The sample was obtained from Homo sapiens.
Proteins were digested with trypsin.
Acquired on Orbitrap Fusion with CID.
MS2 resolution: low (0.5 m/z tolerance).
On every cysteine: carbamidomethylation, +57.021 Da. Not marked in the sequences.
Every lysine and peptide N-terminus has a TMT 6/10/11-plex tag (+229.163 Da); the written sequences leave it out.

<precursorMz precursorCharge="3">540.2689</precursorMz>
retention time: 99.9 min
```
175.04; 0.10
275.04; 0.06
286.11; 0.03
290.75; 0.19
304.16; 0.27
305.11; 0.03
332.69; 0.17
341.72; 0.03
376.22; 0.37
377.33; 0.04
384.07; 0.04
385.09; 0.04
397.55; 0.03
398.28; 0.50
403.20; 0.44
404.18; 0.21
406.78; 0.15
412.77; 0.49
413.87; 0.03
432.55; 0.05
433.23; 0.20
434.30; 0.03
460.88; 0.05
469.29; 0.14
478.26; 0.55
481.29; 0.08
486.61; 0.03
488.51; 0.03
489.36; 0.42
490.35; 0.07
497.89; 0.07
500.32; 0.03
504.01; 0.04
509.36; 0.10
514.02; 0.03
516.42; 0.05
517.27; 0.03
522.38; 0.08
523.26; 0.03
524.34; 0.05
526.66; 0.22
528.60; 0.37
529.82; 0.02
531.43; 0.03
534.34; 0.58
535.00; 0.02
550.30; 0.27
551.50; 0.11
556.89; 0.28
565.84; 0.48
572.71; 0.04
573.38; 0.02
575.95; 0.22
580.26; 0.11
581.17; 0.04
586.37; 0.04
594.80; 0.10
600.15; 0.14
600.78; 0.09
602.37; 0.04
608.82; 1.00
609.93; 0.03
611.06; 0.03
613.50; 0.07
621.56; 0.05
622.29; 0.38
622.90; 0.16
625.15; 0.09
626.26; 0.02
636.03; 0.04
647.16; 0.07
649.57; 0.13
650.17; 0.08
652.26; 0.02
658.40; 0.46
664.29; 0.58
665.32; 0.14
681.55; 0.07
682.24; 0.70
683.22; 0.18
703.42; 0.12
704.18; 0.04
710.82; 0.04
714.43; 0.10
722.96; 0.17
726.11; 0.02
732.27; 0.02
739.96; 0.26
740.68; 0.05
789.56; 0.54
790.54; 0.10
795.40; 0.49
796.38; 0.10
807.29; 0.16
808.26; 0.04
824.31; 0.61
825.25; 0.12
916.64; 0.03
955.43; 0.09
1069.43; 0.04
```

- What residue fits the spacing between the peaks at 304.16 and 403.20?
  The spacing comes out at 99.04. That corresponds to valine (V), residue mass 99.07.

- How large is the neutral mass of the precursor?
  1617.785 Da = 3 × (m/z − 1.00728).

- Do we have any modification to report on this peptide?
  Modifications to report: none.

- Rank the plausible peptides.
  MYTGLCNFVER
Reliability: confident

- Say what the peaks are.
  y(1) +R 175.04, y(2) +E 304.16, y(3) +V 403.20, y(4) +F 550.30, y(5) +N 664.29, y(5) 2+ 332.69, y(6) +C 824.31, y(6) 2+ 412.77, y(8) 2+ +GL 497.89, b(2) +MY 524.34, b(3) +T 625.15, b(4) +G 682.24, b(5) +L 795.40, b(5) 2+ 398.28, b(6) +C 955.43, b(6) 2+ 478.26, b(7) +N 1069.43, b(8) 2+ +F 608.82, b(9) 2+ +V 658.40, b(10) 2+ +E 722.96, y(2)-H2O 286.11, y(6)-NH3 807.29, y(7) 2+ or b(6)-H2O 2+ 469.29, precursor-H2O 3+ 534.34, b(3) M+1 626.26, y(5) M+1 665.32, b(4) M+1 683.22, b(5) M+1 796.38, y(6)-NH3 M+1 808.26, y(6) M+1 825.25

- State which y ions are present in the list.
  y1, y2, y3, y4, y5, y6 and y8.

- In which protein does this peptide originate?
  Metalloproteinase inhibitor 3 (TIMP3, P35625), residues 113 to 123.

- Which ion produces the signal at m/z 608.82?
  The identity of the m/z 608.82 peak is b(8) 2+: the first 8 residues (MYTGLCNF), charge 2+.